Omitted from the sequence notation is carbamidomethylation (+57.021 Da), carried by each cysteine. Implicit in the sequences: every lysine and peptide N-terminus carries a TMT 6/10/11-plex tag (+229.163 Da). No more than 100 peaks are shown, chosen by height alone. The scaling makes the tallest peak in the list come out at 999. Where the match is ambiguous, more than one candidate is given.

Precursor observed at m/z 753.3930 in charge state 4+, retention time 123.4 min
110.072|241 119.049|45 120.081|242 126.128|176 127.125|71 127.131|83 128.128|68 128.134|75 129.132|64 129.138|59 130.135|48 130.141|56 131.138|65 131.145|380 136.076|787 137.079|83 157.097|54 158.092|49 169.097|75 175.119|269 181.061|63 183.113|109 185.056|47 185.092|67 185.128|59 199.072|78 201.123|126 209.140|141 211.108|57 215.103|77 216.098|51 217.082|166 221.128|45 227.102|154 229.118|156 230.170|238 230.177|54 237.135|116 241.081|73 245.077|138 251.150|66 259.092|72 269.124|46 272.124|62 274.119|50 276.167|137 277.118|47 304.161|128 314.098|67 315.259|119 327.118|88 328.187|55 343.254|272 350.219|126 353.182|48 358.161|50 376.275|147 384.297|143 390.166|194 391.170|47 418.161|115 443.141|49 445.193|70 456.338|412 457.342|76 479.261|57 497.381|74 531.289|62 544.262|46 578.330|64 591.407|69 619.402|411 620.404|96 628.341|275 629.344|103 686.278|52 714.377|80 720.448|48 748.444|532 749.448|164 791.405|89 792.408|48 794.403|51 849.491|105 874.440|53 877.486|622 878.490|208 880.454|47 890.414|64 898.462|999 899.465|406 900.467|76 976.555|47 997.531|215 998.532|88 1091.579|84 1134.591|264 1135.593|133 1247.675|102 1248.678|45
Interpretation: ILYEEVDESEVEVIHVPSPALEER
Conf.: firm, 99%
Mods: only the fixed ones
Elemental formula: C131[13C]4H213N30[15N]O46
Monoisotopic mass: 3009.5386 Da
Precursor error: +1.4 ppm
Bonds covered: 14 of 23
Precursor neutral mass: 3009.543 Da
Fragment assignments:
110.072	immonium H
126.128	tag reporter
127.125	tag reporter
127.131	tag reporter
128.128	tag reporter
128.134	tag reporter
129.132	tag reporter
129.138	tag reporter
130.135	tag reporter
130.141	tag reporter
131.138	tag reporter
131.145	tag reporter
136.076	immonium Y
137.079	immonium Y iso1
157.097	int PS-CO
158.092	y1-NH3+
169.097	int PA
175.119	y1+
185.092	int PS
185.128	int AL
199.072	int ES-H2O
201.123	int EV-CO
209.140	int HV-CO
211.108	int EV-H2O
215.103	int VD
217.082	int ES
229.118	int EV
230.170	intact tag
237.135	int HV
241.081	int EE-H2O
245.077	int DE
251.150	int IH
259.092	int EE
304.161	y2+
315.259	a1+
328.187	int VEV
343.254	b1+
350.219	int VIH
353.182	int PSPA
358.161	int EEV
445.193	int ESEV
456.338	b2+
457.342	b2+ iso1
479.261	int EVIH
591.407	a3+
619.402	b3+
620.404	b3+ iso1
714.377	y6+
720.448	a4+
748.444	b4+
749.448	b4+ iso1
849.491	a5+
877.486	b5+
878.490	b5+ iso1
880.454	y8-H2O+
898.462	y8+
899.465	y8+ iso1
900.467	y8+ iso2
976.555	b6+
997.531	y9+
998.532	y9+ iso1
1091.579	b7+
1134.591	y10+
1135.593	y10+ iso1
1247.675	y11+
1248.678	y11+ iso1

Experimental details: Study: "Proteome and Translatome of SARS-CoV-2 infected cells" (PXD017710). In terms of species, the sample is from Homo sapiens. The sample: run type: fraction series; material: cells; fraction: 2. The digestion used trypsin. Note that the data were acquired on Q Exactive HF with HCD fragmentation.